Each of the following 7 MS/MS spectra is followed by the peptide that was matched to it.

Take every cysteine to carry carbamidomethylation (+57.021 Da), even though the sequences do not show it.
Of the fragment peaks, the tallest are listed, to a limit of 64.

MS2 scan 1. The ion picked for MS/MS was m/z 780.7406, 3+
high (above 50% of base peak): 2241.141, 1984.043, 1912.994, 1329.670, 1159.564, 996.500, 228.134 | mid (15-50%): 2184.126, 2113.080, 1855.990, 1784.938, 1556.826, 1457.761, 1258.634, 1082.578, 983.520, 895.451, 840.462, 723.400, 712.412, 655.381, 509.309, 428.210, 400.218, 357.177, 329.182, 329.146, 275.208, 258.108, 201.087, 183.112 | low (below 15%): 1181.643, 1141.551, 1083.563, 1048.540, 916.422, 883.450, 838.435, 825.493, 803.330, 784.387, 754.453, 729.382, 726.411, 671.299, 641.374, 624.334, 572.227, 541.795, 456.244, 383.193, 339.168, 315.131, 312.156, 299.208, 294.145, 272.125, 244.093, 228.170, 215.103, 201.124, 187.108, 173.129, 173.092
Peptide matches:
  VGAEAGADIVKAVYTGDVDSFKK: 99%
Formula: C104H166N26O35
Theoretical neutral mass: 2339.2009 Da
Precursor error: -0.4 ppm
Intensity explained: 87%
Order taken from the database: S20-F21
What each peak is: y2 275.208, y4 509.309, y5 624.334, y6 723.400, y7 838.435, y8 895.451, y9 996.500, y10 1159.564, y11 1258.634, y12 1329.670, y13 1457.761, y13++ 729.382, y14 1556.826, y16 1784.938, y17 1855.990, y18 1912.994, y19 1984.043, y20 2113.080, y21 2184.126, y22 2241.141, b3 228.134, b4 357.177, b5 428.210, b8 671.299, b9 784.387, b10 883.450, b12 1082.578, b12++ 541.795, b13 1181.643, y10-H2O 1141.551, y19-H2O++ 983.520, y20-NH3++ 1048.540, y21-H2O++ 1083.563, b4-H2O 339.168, a4 329.182, a5 400.218, internal AE-CO 173.092, internal DV-CO 187.108, internal AE 201.087, internal DV 215.103, internal VK 228.170, internal GAD 244.093, internal GAE 258.108, internal AEA 272.125, internal VKA 299.208, internal AGAD 315.131, internal GAEA 329.146

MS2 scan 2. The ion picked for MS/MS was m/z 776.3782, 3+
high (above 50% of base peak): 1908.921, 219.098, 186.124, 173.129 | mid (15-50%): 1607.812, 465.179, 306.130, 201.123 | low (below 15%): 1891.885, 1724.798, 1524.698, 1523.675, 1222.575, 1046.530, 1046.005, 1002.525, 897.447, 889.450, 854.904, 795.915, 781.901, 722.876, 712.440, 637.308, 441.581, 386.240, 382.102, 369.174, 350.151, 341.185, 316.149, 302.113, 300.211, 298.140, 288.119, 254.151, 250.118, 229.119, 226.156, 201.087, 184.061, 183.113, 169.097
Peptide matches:
  SLGKPKDEFKEANYWDLSAE: 90%
Formula: C105H155N25O35
Theoretical neutral mass: 2326.1117 Da
Precursor error: +0.4 ppm
Intensity explained: 86%
Order taken from the database: S1-L2, G3-K4, P5-F9, K10-N13, A19-E20
What each peak is: y2 219.098, y3 306.130, b2 201.123, b4 386.240, b9 1002.525, b13++ 722.876, b14 1607.812, b15++ 897.447, b16 1908.921, y2-H2O 201.087, y3-H2O 288.119, b2-H2O 183.113, b16-NH3 1891.885, b18-H2O++ 1046.005, a2 173.129, internal GK 186.124, internal KP 226.156, internal DL 229.119, internal DLS-H2O 298.140, internal WD 302.113, internal DLS 316.149, internal YW 350.151, internal YWD 465.179

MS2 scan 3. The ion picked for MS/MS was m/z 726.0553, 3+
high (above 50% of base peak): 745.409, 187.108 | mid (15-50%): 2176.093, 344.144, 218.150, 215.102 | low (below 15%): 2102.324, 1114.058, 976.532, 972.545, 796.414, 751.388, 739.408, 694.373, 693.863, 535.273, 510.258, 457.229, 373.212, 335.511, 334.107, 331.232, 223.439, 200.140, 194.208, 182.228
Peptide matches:
  DVEIKYAKEQNIPISTEAK: 90%
Formula: C96H158N24O33
Theoretical neutral mass: 2175.1423 Da
Precursor error: +0.8 ppm
Intensity explained: 69%
Order taken from the database: D1-V2, Y6-Q10, N11-I12, P13-I14, S15-E17, A18-K19
What each peak is: y2 218.150, y5 535.273, y7 745.409, y7++ 373.212, y9 972.545, y14++ 796.414, b2 215.102, b3 344.144, b4 457.229, y2-H2O 200.140, a2 187.108

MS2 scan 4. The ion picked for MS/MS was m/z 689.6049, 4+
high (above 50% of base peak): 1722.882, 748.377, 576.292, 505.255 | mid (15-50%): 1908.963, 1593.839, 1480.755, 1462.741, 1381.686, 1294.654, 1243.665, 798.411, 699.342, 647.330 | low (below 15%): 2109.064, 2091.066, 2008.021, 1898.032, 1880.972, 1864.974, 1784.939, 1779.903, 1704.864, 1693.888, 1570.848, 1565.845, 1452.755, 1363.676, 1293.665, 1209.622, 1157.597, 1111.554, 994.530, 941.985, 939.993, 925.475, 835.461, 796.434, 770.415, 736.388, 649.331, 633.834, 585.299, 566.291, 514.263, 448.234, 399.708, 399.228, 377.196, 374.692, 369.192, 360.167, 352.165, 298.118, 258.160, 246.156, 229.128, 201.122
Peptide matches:
  RIEDANVPVYHSVIEWVTAAGAMAR: 99%
Formula: C122H191N35O36S
Theoretical neutral mass: 2754.3912 Da
Precursor error: -0.2 ppm
Intensity explained: 85%
Order taken from the database: R1-D4, P8-V9, A24-R25
What each peak is: y2 246.156, y3 377.196, y4 448.234, y5 505.255, y6 576.292, y7 647.330, y8 748.377, y8++ 374.692, b4 514.263, b5 585.299, b6 699.342, b7 798.411, b7++ 399.708, b9 994.530, b10 1157.597, b11 1294.654, b12 1381.686, b13 1480.755, b14 1593.839, b15 1722.882, b16 1908.963, b17 2008.021, b18 2109.064, y2-NH3 229.128, y3-NH3 360.167, b12-H2O 1363.676, b13-H2O 1462.741, b15-H2O 1704.864, b18-H2O 2091.066, a7 770.415, a13 1452.755, a14 1565.845, a16 1880.972, internal VT 201.122

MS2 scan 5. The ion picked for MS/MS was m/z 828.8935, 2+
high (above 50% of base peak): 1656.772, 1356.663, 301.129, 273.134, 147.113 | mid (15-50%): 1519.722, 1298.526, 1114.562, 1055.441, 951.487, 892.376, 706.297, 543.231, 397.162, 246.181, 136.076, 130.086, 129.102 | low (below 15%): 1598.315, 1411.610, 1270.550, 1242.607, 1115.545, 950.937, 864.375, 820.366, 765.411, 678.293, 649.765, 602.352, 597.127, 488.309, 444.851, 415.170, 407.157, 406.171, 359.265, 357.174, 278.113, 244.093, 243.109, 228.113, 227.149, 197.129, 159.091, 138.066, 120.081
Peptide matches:
  HYNQYWYNELVK: 99%
Formula: C79H105N19O21
Theoretical neutral mass: 1655.7732 Da
Precursor error: -0.5 ppm
Intensity explained: 95%
Order taken from the database: none
What each peak is: y1 147.113, y2 246.181, y3 359.265, y4 488.309, y5 602.352, y6 765.411, y7 951.487, y8 1114.562, y9 1242.607, y10 1356.663, y11 1519.722, b2 301.129, b3 415.170, b4 543.231, b5 706.297, b6 892.376, b7 1055.441, b9 1298.526, b9++ 649.765, b10 1411.610, y1-H2O 129.102, y1-NH3 130.086, b3-H2O 397.162, a2 273.134, a6 864.375, p 1656.772, internal NQ 243.109, internal NE 244.093, internal YN 278.113, internal NEL 357.174, internal YNQ 406.171, internal YNE 407.157, imm Y 136.076, imm W 159.091

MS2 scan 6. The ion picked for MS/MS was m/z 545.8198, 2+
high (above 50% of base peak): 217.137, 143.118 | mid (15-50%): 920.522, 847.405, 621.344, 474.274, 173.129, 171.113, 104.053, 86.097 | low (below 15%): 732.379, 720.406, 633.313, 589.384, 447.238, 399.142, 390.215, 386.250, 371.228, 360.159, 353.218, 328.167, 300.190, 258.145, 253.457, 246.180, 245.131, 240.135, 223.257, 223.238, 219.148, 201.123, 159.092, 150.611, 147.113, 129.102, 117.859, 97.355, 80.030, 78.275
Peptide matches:
  AVSLVFPMVK: 99%
Formula: C52H87N11O12S
Theoretical neutral mass: 1089.6256 Da
Precursor error: -0.5 ppm
Intensity explained: 71%
Order taken from the database: A1-V2, P7-M8
What each peak is: y1 147.113, y2 246.180, y4 474.274, y5 621.344, y6 720.406, y8 920.522, b2 171.113, b3 258.145, b4 371.228, y1-H2O 129.102, b3-H2O 240.135, b4-H2O 353.218, a2 143.118, internal SL-CO 173.129, internal SL 201.123, internal VSL 300.190, internal PMV 328.167, imm L/I 86.097, imm M 104.053

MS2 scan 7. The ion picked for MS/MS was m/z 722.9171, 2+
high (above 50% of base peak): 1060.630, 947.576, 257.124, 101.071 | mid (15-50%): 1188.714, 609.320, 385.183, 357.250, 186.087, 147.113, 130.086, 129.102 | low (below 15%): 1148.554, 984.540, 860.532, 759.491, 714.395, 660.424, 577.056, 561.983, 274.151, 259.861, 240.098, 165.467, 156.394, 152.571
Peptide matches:
  AGQQLSTVRFPIK: 99%
Formula: C65H109N19O18
Theoretical neutral mass: 1443.8198 Da
Precursor error: -0.1 ppm
Intensity explained: 75%
Order taken from the database: A1-Q3, R9-F10, P11-I12
What each peak is: y1 147.113, y3 357.250, y5 660.424, y6 759.491, y7 860.532, y8 947.576, y10 1188.714, b3 257.124, b4 385.183, y1-H2O 129.102, y1-NH3 130.086, b3-NH3 240.098, a2 101.071, p-NH3++ 714.395, internal GQ 186.087

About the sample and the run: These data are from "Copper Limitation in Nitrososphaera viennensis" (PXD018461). organism=Nitrososphaera viennensis EN76. Peptides were generated by digestion with trypsin. MS used: Q Exactive Plus. Multiply charged fragments may be listed at their singly charged m/z, since the data were charge-deconvoluted.